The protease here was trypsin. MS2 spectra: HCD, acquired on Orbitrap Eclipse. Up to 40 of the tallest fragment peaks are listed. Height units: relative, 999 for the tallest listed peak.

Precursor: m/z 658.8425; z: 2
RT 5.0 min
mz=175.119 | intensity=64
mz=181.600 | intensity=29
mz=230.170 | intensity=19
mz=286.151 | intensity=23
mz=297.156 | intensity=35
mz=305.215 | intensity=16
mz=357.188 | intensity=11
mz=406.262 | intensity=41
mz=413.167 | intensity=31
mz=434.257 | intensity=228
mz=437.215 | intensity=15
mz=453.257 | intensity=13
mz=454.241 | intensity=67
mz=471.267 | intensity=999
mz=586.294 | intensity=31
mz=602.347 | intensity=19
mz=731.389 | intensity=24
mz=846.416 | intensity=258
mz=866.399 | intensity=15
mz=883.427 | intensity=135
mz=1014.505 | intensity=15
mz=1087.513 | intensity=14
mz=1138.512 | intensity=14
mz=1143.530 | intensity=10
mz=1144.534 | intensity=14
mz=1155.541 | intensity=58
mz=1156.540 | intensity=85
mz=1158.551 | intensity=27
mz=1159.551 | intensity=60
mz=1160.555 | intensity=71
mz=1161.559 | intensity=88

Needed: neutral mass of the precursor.
1315.670 Da, found by subtracting 1.00728 from the m/z and multiplying the difference by 2.

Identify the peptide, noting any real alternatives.
- (tmtpro)-EPAEDPAQR	almost certain

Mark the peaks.
y1 175.119, y2-NH3 286.151, internal PAQ 297.156, intact tag 305.215, y3-NH3 357.188, a1 406.262, internal PAED 413.167, b1 434.257, y4-H2O 453.257, y4-NH3 454.241, y4 471.267, y5 586.294, b3 602.347, b4 731.389, b5 846.416, y8-NH3 866.399, y8 883.427, b7 1014.505

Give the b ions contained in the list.
b1, b3, b4, b5 and b7.

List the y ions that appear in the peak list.
y1, y4, y5 and y8.

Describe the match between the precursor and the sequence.
theoretical_mz=658.8419; error=+0.9 ppm.